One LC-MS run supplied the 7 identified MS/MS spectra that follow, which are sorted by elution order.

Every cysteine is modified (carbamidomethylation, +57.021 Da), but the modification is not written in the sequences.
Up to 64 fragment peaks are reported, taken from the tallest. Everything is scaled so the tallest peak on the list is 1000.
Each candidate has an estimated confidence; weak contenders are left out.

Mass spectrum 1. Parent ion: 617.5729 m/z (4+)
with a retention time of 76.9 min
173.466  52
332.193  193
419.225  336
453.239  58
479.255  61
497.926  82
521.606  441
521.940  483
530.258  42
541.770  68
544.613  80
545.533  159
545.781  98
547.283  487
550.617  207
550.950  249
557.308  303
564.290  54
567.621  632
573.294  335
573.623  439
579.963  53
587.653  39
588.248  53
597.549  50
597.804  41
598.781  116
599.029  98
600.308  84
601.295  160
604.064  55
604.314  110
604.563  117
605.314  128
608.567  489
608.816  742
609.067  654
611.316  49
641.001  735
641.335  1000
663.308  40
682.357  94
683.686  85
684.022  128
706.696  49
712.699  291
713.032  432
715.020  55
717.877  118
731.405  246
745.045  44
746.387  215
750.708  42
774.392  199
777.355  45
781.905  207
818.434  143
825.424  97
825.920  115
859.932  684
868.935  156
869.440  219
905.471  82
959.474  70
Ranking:
* HTSGQGASSLRPALAGASSLAQSNAK (prob. 90%)
Formula: C101H171N35O37
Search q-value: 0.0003
Source protein: Dual 3',5'-cyclic-AMP and -GMP phosphodiesterase 11A (Pde11a, P0C1Q2)
Assigned peaks:
173.466  52 (?)
332.193  193 (y(3))
419.225  336 (y(4))
453.239  58 (y(9)(2+))
479.255  61 (?)
497.926  82 (b(16)(3+))
521.606  441 (b(17)(3+))
521.940  483 (b(17)(3+) isotope)
530.258  42 (y(5)-NH3)
541.770  68 (b(11)(2+))
544.613  80 (?)
545.533  159 (?)
545.781  98 (?)
547.283  487 (y(5))
550.617  207 (b(18)(3+))
550.950  249 (b(18)(3+) isotope)
557.308  303 (?)
564.290  54 (?)
567.621  632 (?)
573.294  335 (?)
573.623  439 (?)
579.963  53 (?)
587.653  39 (?)
588.248  53 (?)
597.549  50 (?)
597.804  41 (?)
598.781  116 (?)
599.029  98 (?)
600.308  84 (y(6)-H2O)
601.295  160 (y(6)-NH3)
604.064  55 (?)
604.314  110 (?)
604.563  117 (?)
605.314  128 (?)
608.567  489 (?)
608.816  742 (?)
609.067  654 (?)
611.316  49 (?)
641.001  735 (b(21)(3+))
641.335  1000 (b(21)(3+) isotope)
663.308  40 (?)
682.357  94 (b(14)(2+))
683.686  85 (b(22)(3+))
684.022  128 (b(22)(3+) isotope)
706.696  49 (?)
712.699  291 (b(23)(3+))
713.032  432 (b(23)(3+) isotope)
715.020  55 (?)
717.877  118 (b(15)(2+))
731.405  246 (y(7))
745.045  44 (?)
746.387  215 (b(16)(2+))
750.708  42 (b(24)(3+))
774.392  199 (b(25)(3+))
777.355  45 (?)
781.905  207 (b(17)(2+))
818.434  143 (y(8))
825.424  97 (b(18)(2+))
825.920  115 (b(18)(2+) isotope)
859.932  684 (b(19)-H2O(2+))
868.935  156 (b(19)(2+))
869.440  219 (b(19)(2+) isotope)
905.471  82 (y(9))
959.474  70 (y(10)-NH3)

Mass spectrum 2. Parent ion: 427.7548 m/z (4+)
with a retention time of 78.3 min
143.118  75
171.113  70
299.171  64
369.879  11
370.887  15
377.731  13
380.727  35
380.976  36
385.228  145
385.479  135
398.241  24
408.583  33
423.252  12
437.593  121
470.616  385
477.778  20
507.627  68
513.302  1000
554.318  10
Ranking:
* GLQVSIRGEAVAVRPR (prob. 90%)
Formula: C73H130N26O21
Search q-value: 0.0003
Source protein: VPS10 domain-containing receptor SorCS2 (Sorcs2, Q9EPR5)
Assigned peaks:
143.118  75 (a(2))
171.113  70 (b(2))
299.171  64 (b(3))
369.879  11 (?)
370.887  15 (y(10)(3+))
377.731  13 (b(7)(2+))
380.727  35 (?)
380.976  36 (?)
385.228  145 (y(14)(4+))
385.479  135 (y(14)(4+) isotope)
398.241  24 (b(4))
408.583  33 (y(11)(3+))
423.252  12 (parent-H2O(4+))
437.593  121 (y(12)(3+))
470.616  385 (y(13)(3+))
477.778  20 (y(9)(2+))
507.627  68 (?)
513.302  1000 (y(14)(3+))
554.318  10 (?)

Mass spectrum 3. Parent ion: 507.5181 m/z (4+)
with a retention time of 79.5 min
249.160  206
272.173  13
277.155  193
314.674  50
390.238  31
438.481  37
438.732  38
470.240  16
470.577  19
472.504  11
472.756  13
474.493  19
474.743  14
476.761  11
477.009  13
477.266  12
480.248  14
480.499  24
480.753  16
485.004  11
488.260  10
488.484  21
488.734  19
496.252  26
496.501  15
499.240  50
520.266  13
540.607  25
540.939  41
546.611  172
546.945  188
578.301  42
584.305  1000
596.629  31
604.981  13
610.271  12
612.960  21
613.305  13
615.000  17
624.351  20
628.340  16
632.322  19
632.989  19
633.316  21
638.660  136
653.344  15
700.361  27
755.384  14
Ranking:
* LYIQTMQERVHPEVQR (prob. 90%)
Formula: C88H143N27O26S
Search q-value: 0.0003
Source protein: Rho guanine nucleotide exchange factor 12 (Arhgef12, Q8R4H2)
Assigned peaks:
249.160  206 (a(2))
272.173  13 (?)
277.155  193 (b(2))
314.674  50 (y(5)(2+))
390.238  31 (b(3))
438.481  37 (y(14)(4+))
438.732  38 (y(14)(4+) isotope)
470.240  16 (y(11)(3+))
470.577  19 (y(11)(3+) isotope)
472.504  11 (?)
472.756  13 (?)
474.493  19 (?)
474.743  14 (?)
476.761  11 (?)
477.009  13 (?)
477.266  12 (?)
480.248  14 (?)
480.499  24 (?)
480.753  16 (?)
485.004  11 (?)
488.260  10 (?)
488.484  21 (?)
488.734  19 (?)
496.252  26 (?)
496.501  15 (?)
499.240  50 (?)
520.266  13 (?)
540.607  25 (?)
540.939  41 (?)
546.611  172 (y(13)(3+))
546.945  188 (y(13)(3+) isotope)
578.301  42 (?)
584.305  1000 (y(14)(3+))
596.629  31 (?)
604.981  13 (?)
610.271  12 (?)
612.960  21 (?)
613.305  13 (?)
615.000  17 (?)
624.351  20 (?)
628.340  16 (y(5))
632.322  19 (?)
632.989  19 (?)
633.316  21 (?)
638.660  136 (y(15)(3+))
653.344  15 (?)
700.361  27 (b(11)(2+))
755.384  14 (y(12)(2+))

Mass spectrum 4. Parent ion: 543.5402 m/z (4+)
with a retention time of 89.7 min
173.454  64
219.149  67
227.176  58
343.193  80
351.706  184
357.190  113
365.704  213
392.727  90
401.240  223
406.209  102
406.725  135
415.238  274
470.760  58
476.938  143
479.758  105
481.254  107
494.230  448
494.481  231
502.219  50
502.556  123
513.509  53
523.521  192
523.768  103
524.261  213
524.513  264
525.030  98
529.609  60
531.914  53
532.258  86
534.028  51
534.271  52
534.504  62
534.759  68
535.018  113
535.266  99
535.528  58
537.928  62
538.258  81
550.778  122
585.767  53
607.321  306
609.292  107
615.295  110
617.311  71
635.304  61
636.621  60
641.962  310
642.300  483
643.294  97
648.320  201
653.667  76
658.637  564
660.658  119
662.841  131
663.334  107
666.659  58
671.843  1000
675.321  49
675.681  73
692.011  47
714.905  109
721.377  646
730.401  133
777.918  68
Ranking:
* FGRQQLVELCGHASAVAVTK (prob. 90%)
Formula: C94H155N29O28S
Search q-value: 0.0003
Source protein: YjeF N-terminal domain-containing protein 3 (Yjefn3, F6W8I0)
Assigned peaks:
173.454  64 (?)
219.149  67 (?)
227.176  58 (?)
343.193  80 (?)
351.706  184 (?)
357.190  113 (b(6)-NH3(2+))
365.704  213 (b(6)(2+))
392.727  90 (?)
401.240  223 (y(4)-NH3)
406.209  102 (?)
406.725  135 (b(7)-NH3(2+))
415.238  274 (b(7)(2+))
470.760  58 (y(10)(2+))
476.938  143 (?)
479.758  105 (b(8)(2+))
481.254  107 (y(14)(3+))
494.230  448 (?)
494.481  231 (?)
502.219  50 (?)
502.556  123 (?)
513.509  53 (?)
523.521  192 (?)
523.768  103 (?)
524.261  213 (?)
524.513  264 (?)
525.030  98 (?)
529.609  60 (?)
531.914  53 (?)
532.258  86 (?)
534.028  51 (?)
534.271  52 (?)
534.504  62 (?)
534.759  68 (?)
535.018  113 (?)
535.266  99 (?)
535.528  58 (?)
537.928  62 (?)
538.258  81 (?)
550.778  122 (y(11)(2+))
585.767  53 (?)
607.321  306 (y(12)(2+))
609.292  107 (?)
615.295  110 (?)
617.311  71 (b(5))
635.304  61 (?)
636.621  60 (?)
641.962  310 (?)
642.300  483 (?)
643.294  97 (?)
648.320  201 (?)
653.667  76 (?)
658.637  564 (?)
660.658  119 (?)
662.841  131 (y(13)-H2O(2+))
663.334  107 (y(13)-NH3(2+))
666.659  58 (?)
671.843  1000 (y(13)(2+))
675.321  49 (?)
675.681  73 (b(19)(3+))
692.011  47 (?)
714.905  109 (?)
721.377  646 (y(14)(2+))
730.401  133 (b(6))
777.918  68 (y(15)(2+))

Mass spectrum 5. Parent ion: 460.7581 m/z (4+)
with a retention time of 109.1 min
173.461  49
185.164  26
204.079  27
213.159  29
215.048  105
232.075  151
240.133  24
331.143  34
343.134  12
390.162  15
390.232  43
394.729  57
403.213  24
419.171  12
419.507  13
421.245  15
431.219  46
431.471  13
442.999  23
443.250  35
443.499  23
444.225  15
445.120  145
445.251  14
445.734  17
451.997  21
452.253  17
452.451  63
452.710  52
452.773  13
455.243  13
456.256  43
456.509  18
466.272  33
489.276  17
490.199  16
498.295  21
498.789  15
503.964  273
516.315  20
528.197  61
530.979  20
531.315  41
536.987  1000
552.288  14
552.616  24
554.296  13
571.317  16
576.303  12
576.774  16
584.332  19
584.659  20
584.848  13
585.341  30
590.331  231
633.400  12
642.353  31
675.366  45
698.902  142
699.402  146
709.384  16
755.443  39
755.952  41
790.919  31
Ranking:
* ACVLIDHLREPLYIK (prob. 99%)
Formula: C84H138N22O22S
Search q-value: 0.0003
Source protein: Multiple C2 and transmembrane domain-containing protein 1 (Mctp1, E9PV86)
Assigned peaks:
173.461  49 (?)
185.164  26 (int(VL-CO))
204.079  27 (a(2))
213.159  29 (int(VL))
215.048  105 (?)
232.075  151 (b(2))
240.133  24 (?)
331.143  34 (b(3))
343.134  12 (?)
390.162  15 (?)
390.232  43 (y(9)(3+))
394.729  57 (?)
403.213  24 (b(10)(3+))
419.171  12 (?)
419.507  13 (?)
421.245  15 (?)
431.219  46 (?)
431.471  13 (?)
442.999  23 (y(14)(4+))
443.250  35 (y(14)(4+) isotope)
443.499  23 (y(14)(4+) 2nd isotope)
444.225  15 (b(4))
445.120  145 (?)
445.251  14 (?)
445.734  17 (?)
451.997  21 (?)
452.253  17 (?)
452.451  63 (?)
452.710  52 (?)
452.773  13 (?)
455.243  13 (?)
456.256  43 (parent-H2O(4+))
456.509  18 (parent-H2O(4+) isotope)
466.272  33 (y(11)(3+))
489.276  17 (?)
490.199  16 (?)
498.295  21 (?)
498.789  15 (?)
503.964  273 (y(12)(3+))
516.315  20 (y(8)(2+))
528.197  61 (?)
530.979  20 (?)
531.315  41 (?)
536.987  1000 (y(13)(3+))
552.288  14 (?)
552.616  24 (?)
554.296  13 (?)
571.317  16 (?)
576.303  12 (?)
576.774  16 (?)
584.332  19 (?)
584.659  20 (?)
584.848  13 (y(9)(2+))
585.341  30 (?)
590.331  231 (y(14)(3+))
633.400  12 (y(5))
642.353  31 (y(10)(2+))
675.366  45 (?)
698.902  142 (y(11)(2+))
699.402  146 (y(11)(2+) isotope)
709.384  16 (b(12)(2+))
755.443  39 (y(12)(2+))
755.952  41 (?)
790.919  31 (b(13)(2+))

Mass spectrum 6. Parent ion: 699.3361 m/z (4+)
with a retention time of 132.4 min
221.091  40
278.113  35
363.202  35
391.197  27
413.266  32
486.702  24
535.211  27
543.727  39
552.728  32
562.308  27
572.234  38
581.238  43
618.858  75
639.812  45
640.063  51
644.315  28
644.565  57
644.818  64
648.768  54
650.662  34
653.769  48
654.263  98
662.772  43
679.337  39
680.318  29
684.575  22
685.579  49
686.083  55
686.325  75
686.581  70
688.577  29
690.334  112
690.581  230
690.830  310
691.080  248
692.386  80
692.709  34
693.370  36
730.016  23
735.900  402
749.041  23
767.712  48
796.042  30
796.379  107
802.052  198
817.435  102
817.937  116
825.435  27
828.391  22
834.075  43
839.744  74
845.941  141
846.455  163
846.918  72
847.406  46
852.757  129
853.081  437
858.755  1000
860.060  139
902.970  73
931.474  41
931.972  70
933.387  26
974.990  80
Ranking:
* GYGICHGTSGNGYSFLSLYRLTQDK (prob. 99%)
Formula: C123H184N34O39S
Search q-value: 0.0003
Source protein: LanC-like protein 2 (Lancl2, Q9JJK2)
Assigned peaks:
221.091  40 (b(2))
278.113  35 (b(3))
363.202  35 (a(4))
391.197  27 (b(4))
413.266  32 (?)
486.702  24 (b(10)-H2O(2+))
535.211  27 (?)
543.727  39 (b(11)-H2O(2+))
552.728  32 (b(11)(2+))
562.308  27 (y(9)(2+))
572.234  38 (b(12)-H2O(2+))
581.238  43 (b(12)(2+))
618.858  75 (?)
639.812  45 (?)
640.063  51 (?)
644.315  28 (y(23)(4+))
644.565  57 (y(23)(4+) isotope)
644.818  64 (y(23)(4+) 2nd isotope)
648.768  54 (?)
650.662  34 (?)
653.769  48 (b(13)-H2O(2+))
654.263  98 (b(13)-NH3(2+))
662.772  43 (b(13)(2+))
679.337  39 (?)
680.318  29 (?)
684.575  22 (?)
685.579  49 (?)
686.083  55 (?)
686.325  75 (?)
686.581  70 (?)
688.577  29 (?)
690.334  112 (?)
690.581  230 (?)
690.830  310 (?)
691.080  248 (?)
692.386  80 (y(11)(2+))
692.709  34 (?)
693.370  36 (?)
730.016  23 (?)
735.900  402 (y(12)(2+))
749.041  23 (?)
767.712  48 (?)
796.042  30 (?)
796.379  107 (?)
802.052  198 (y(21)(3+))
817.435  102 (y(13)(2+))
817.937  116 (y(13)(2+) isotope)
825.435  27 (?)
828.391  22 (?)
834.075  43 (?)
839.744  74 (y(22)(3+))
845.941  141 (y(14)(2+))
846.455  163 (?)
846.918  72 (?)
847.406  46 (?)
852.757  129 (?)
853.081  437 (?)
858.755  1000 (y(23)(3+))
860.060  139 (?)
902.970  73 (y(15)(2+))
931.474  41 (y(16)(2+))
931.972  70 (y(16)(2+) isotope)
933.387  26 (b(9))
974.990  80 (y(17)(2+))

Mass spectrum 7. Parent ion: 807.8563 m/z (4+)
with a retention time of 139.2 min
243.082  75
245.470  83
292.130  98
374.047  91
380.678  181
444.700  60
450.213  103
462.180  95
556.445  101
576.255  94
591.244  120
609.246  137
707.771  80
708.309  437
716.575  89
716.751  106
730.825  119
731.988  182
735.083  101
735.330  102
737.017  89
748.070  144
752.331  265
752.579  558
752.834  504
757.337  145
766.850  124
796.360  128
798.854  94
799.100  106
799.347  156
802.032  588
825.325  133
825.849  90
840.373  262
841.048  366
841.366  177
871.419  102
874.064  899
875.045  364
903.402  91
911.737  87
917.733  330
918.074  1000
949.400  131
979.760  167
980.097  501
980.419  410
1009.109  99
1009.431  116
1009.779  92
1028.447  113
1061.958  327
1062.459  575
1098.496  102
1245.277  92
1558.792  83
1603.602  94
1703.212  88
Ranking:
* FGSWMTDPLAPEGDNRVWYMDGYHNNR (prob. 90%)
Formula: C143H198N40O43S2
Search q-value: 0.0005
Source protein: Noelin (Olfm1, O88998)
Assigned peaks:
243.082  75 (?)
245.470  83 (?)
292.130  98 (b(3))
374.047  91 (?)
380.678  181 (y(6)(2+))
444.700  60 (?)
450.213  103 (?)
462.180  95 (int(GSWM))
556.445  101 (?)
576.255  94 (?)
591.244  120 (b(5)-H2O)
609.246  137 (b(5))
707.771  80 (?)
708.309  437 (y(17)(3+))
716.575  89 (?)
716.751  106 (?)
730.825  119 (?)
731.988  182 (y(18)(3+))
735.083  101 (?)
735.330  102 (?)
737.017  89 (?)
748.070  144 (?)
752.331  265 (?)
752.579  558 (?)
752.834  504 (?)
757.337  145 (?)
766.850  124 (?)
796.360  128 (?)
798.854  94 (?)
799.100  106 (?)
799.347  156 (?)
802.032  588 (y(20)(3+))
825.325  133 (b(7))
825.849  90 (?)
840.373  262 (y(21)(3+))
841.048  366 (?)
841.366  177 (?)
871.419  102 (?)
874.064  899 (y(22)(3+))
875.045  364 (?)
903.402  91 (?)
911.737  87 (?)
917.733  330 (y(23)(3+))
918.074  1000 (y(23)(3+) isotope)
949.400  131 (?)
979.760  167 (y(24)(3+))
980.097  501 (y(24)(3+) isotope)
980.419  410 (?)
1009.109  99 (?)
1009.431  116 (?)
1009.779  92 (?)
1028.447  113 (?)
1061.958  327 (y(17)(2+))
1062.459  575 (y(17)(2+) isotope)
1098.496  102 (?)
1245.277  92 (?)
1558.792  83 (?)
1603.602  94 (?)
1703.212  88 (?)

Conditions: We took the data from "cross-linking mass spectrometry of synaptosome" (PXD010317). The sample originates from Mus musculus. Sample details: run type: fraction series; strain: C57BL/6; material: hippocampus; extract: synaptosome fraction; treatment: DSSO cross-linking; fraction: SCX fraction 19. The protease used was trypsin. The measurements used LTQ Orbitrap Elite as the mass spectrometer and CID for fragmentation.